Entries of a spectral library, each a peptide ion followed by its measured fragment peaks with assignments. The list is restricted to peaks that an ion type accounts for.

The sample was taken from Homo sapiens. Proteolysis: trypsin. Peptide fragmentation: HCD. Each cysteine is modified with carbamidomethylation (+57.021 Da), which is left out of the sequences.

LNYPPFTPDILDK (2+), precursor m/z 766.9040
#1 Mz:120.081 relInt:0.058 id:immonium F
#2 Mz:129.102 relInt:0.058 id:y1-H2O
#3 Mz:130.086 relInt:0.032 id:y1-NH3
#4 Mz:136.075 relInt:0.216 id:immonium Y
#5 Mz:147.113 relInt:0.065 id:y1
#6 Mz:200.139 relInt:0.068 id:a2
#7 Mz:211.107 relInt:0.104 id:b2-NH3
#8 Mz:213.086 relInt:0.031 id:PD internal
#9 Mz:217.133 relInt:0.035 id:PF-CO internal
#10 Mz:228.134 relInt:0.598 id:b2
#11 Mz:233.128 relInt:0.093 id:YP-CO internal
#12 Mz:245.127 relInt:0.035 id:PF internal
#13 Mz:261.124 relInt:0.057 id:YP internal
#14 Mz:262.139 relInt:0.072 id:y2
#15 Mz:326.169 relInt:0.033 id:PDI internal
#16 Mz:328.163 relInt:0.011 id:PFT-H2O internal
#17 Mz:342.178 relInt:0.018 id:PPF internal
#18 Mz:346.174 relInt:0.102 id:PFT internal
#19 Mz:374.166 relInt:0.014 id:b3-NH3
#20 Mz:375.223 relInt:0.045 id:y3
#21 Mz:391.196 relInt:0.075 id:b3
#22 Mz:443.227 relInt:0.053 id:PPFT internal
#23 Mz:471.223 relInt:0.012 id:b4-NH3
#24 Mz:488.305 relInt:0.050 id:y4
#25 Mz:514.273 relInt:0.017 id:y9-H2O^2
#26 Mz:523.280 relInt:0.136 id:y9^2
#27 Mz:554.277 relInt:0.035 id:PDILD internal
#28 Mz:562.806 relInt:0.012 id:y10-H2O^2
#29 Mz:571.807 relInt:1.000 id:y10^2
#30 Mz:653.338 relInt:0.066 id:y11^2
#31 Mz:655.309 relInt:0.109 id:PPFTPD internal
#32 Mz:671.334 relInt:0.015 id:PFTPDI internal
#33 Mz:700.385 relInt:0.197 id:y6
#34 Mz:801.432 relInt:0.100 id:y7
#35 Mz:948.500 relInt:0.058 id:y8
#36 Mz:1027.539 relInt:0.032 id:y9-H2O
#37 Mz:1045.554 relInt:0.505 id:y9
#38 Mz:1142.606 relInt:0.594 id:y10
#39 Mz:1305.657 relInt:0.048 id:y11
ID confidence: 0.99

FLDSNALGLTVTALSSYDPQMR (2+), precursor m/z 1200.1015
#1 Mz:175.119 relInt:0.060 id:y1
#2 Mz:213.087 relInt:0.021 id:DP internal
#3 Mz:233.165 relInt:0.051 id:a2
#4 Mz:242.151 relInt:0.055 id:ALG internal
#5 Mz:261.160 relInt:0.045 id:b2
#6 Mz:273.120 relInt:0.039 id:SNA internal
#7 Mz:376.187 relInt:0.025 id:b3
#8 Mz:388.146 relInt:0.073 id:DSNA internal
#9 Mz:514.243 relInt:0.062 id:y4-NH3
#10 Mz:531.272 relInt:1.000 id:y4
#11 Mz:631.275 relInt:0.083 id:b6-NH3
#12 Mz:646.299 relInt:0.069 id:y5
#13 Mz:648.298 relInt:0.126 id:b6
#14 Mz:744.361 relInt:0.043 id:b7-NH3
#15 Mz:761.386 relInt:0.056 id:b7
#16 Mz:801.381 relInt:0.060 id:b8-NH3
#17 Mz:818.401 relInt:0.023 id:b8
#18 Mz:896.398 relInt:0.103 id:y7
#19 Mz:914.475 relInt:0.021 id:b9-NH3
#20 Mz:983.426 relInt:0.228 id:y8
#21 Mz:1014.527 relInt:0.021 id:b10-H2O
#22 Mz:1015.522 relInt:0.025 id:b10-NH3
#23 Mz:1032.552 relInt:0.022 id:b10
#24 Mz:1096.509 relInt:0.169 id:y9
#25 Mz:1167.548 relInt:0.128 id:y10
#26 Mz:1191.591 relInt:0.038 id:p-NH3^2
#27 Mz:1268.599 relInt:0.347 id:y11
#28 Mz:1367.666 relInt:0.185 id:y12
#29 Mz:1451.698 relInt:0.022 id:y13-NH3
#30 Mz:1468.716 relInt:0.370 id:y13
#31 Mz:1581.788 relInt:0.092 id:y14
#32 Mz:1638.821 relInt:0.410 id:y15
#33 Mz:1751.908 relInt:0.160 id:y16
#34 Mz:1822.942 relInt:0.023 id:y17
ID confidence: 0.99